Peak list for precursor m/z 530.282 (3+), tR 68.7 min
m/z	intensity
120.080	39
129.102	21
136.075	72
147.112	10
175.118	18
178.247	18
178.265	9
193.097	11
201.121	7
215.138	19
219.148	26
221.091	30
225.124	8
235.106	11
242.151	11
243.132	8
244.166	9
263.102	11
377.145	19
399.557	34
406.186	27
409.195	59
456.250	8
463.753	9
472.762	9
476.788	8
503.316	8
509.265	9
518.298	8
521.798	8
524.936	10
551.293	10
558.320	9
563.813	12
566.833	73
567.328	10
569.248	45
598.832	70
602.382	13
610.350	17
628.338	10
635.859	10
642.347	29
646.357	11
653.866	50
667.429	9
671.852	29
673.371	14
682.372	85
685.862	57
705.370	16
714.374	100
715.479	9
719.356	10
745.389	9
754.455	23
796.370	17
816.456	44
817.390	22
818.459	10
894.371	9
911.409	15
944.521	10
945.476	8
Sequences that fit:
1. VFSEN(+0.98)GSISAVRPPK | 0.85
Modifications: deamidation on N5
Formula: C70H113N19O23
Share of listed intensity explained: 14%
Cleavages seen: 8 of 14
Observed mass: 1587.824 Da
Residues whose order the peaks leave open: N5-I8, A10-P13
Peak labels:
120.080	39	F immonium
129.102	21	y1-H2O+
136.075	72	?
147.112	10	y1+
175.118	18	?
178.247	18	?
178.265	9	?
193.097	11	?
201.121	7	?
215.138	19	?
219.148	26	a2+
221.091	30	?
225.124	8	?
235.106	11	?
242.151	11	?
243.132	8	?
244.166	9	y2+
263.102	11	?
377.145	19	?
399.557	34	?
406.186	27	?
409.195	59	?
456.250	8	?
463.753	9	?
472.762	9	?
476.788	8	?
503.316	8	?
509.265	9	?
518.298	8	?
521.798	8	?
524.936	10	?
551.293	10	?
558.320	9	?
563.813	12	y11++
566.833	73	?
567.328	10	?
569.248	45	?
598.832	70	?
602.382	13	?
610.350	17	?
628.338	10	y12++
635.859	10	?
642.347	29	?
646.357	11	?
653.866	50	?
667.429	9	y6+
671.852	29	y13++
673.371	14	?
682.372	85	?
685.862	57	?
705.370	16	?
714.374	100	?
715.479	9	?
719.356	10	?
745.389	9	y14++
754.455	23	y7+
796.370	17	?
816.456	44	?
817.390	22	?
818.459	10	?
894.371	9	?
911.409	15	?
944.521	10	?
945.476	8	?

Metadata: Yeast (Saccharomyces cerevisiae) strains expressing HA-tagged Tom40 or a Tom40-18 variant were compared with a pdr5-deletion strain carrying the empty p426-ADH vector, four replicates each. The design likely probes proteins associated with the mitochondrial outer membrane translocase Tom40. Conditions of this sample: organism: Saccharomyces cerevisiae. Cleavage enzyme: trypsin. Frag. method: HCD.